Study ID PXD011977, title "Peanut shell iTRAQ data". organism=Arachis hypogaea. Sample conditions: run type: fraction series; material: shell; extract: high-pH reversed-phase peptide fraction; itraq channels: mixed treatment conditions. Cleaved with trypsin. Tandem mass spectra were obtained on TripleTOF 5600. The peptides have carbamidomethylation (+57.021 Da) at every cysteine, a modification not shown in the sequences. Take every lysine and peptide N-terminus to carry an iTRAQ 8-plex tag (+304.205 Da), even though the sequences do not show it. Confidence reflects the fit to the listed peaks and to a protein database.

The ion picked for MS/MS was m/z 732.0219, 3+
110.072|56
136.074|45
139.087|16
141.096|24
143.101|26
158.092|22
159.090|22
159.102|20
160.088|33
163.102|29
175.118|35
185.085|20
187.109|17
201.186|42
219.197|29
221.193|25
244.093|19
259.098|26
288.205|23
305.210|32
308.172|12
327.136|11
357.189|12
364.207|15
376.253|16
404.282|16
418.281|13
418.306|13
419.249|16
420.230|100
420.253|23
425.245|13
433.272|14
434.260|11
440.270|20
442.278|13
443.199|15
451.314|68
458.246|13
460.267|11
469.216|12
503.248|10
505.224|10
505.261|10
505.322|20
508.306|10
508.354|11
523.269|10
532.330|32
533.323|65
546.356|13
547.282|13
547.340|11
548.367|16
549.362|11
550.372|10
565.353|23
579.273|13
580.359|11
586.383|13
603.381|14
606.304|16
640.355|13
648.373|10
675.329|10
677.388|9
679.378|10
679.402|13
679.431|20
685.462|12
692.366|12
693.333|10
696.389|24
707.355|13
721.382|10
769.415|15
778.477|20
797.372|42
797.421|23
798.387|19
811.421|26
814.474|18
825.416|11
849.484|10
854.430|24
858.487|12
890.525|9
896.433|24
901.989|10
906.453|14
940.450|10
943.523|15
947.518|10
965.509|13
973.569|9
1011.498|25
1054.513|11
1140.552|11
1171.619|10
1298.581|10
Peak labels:
b2	533.32
immonium Y	136.07
y1	175.12
b4	811.42
y8	1011.50
b3	696.39
y1-NH3	158.09
immonium W	159.09
a2	505.32
y5-H2O	692.37
b6	1054.51
y3	460.27
y9	1140.55
b5	940.45
y5-NH3	693.33
b8	1298.58
Top candidate: DIYDENEDVSYSWVR, probability 99%
Precursor error: +12.3 ppm; Intensity explained: 19%; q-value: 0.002